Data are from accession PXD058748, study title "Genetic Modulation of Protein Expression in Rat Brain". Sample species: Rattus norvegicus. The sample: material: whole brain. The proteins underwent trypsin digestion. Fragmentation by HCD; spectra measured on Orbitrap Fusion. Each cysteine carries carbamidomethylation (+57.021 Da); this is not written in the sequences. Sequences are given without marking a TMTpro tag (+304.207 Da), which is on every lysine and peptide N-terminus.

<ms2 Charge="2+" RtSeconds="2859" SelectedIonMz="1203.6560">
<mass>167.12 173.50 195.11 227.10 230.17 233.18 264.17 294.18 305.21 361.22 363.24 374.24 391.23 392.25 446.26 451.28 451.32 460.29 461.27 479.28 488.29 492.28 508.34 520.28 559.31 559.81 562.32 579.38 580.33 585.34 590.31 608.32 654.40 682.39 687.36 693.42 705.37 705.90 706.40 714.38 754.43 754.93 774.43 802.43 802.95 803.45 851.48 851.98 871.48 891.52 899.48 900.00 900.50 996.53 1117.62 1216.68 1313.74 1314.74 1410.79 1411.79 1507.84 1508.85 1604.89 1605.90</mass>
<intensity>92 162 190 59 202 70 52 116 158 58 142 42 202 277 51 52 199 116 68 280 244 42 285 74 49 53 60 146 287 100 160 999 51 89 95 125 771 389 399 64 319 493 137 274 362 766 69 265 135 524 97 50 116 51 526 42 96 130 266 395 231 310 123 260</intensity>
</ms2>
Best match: SSEPPPPPPVPEPTNAGK (prob. 0.99)
Modifications: only the fixed ones
Calculated mass: 2405.3088 Da
Share of listed intensity explained: 79%
Bonds covered: 15 of 17
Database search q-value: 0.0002
Protein: General transcription factor II-I (Gtf2i, Q5U2Y1)
Protein's organism: Rattus norvegicus
Measured neutral mass: 2405.297 Da
Stretches of unproven order: P11-E12, P13-T14
Ions assigned:
mz,ion
167.12,internal PP-CO
195.11,internal PP
227.10,internal EP
294.18,internal PPV
305.21,tag ion
391.23,internal PPPV
392.25,b1+
451.28,a2+
451.32,y1+
461.27,b2-H2O+
479.28,b2+
488.29,internal PPPPV
508.34,y2+
520.28,internal PPVPE
579.38,y3+
580.33,a3+
585.34,internal PPPPPV
590.31,b3-H2O+
608.32,b3+
687.36,b4-H2O+
693.42,y4+
705.37,b4+
705.90,y11++
706.40,y11++ 13C
754.43,y12++
754.93,y12++ 13C
774.43,a5+
802.43,b5+
802.95,y13++
851.48,y14++
871.48,a6+
891.52,y6+
899.48,b6+
900.00,y15++
996.53,b7+
1117.62,y8+
1216.68,y9+
1313.74,y10+
1314.74,y10+ 13C
1410.79,y11+
1411.79,y11+ 13C
1507.84,y12+
1508.85,y12+ 13C
1604.89,y13+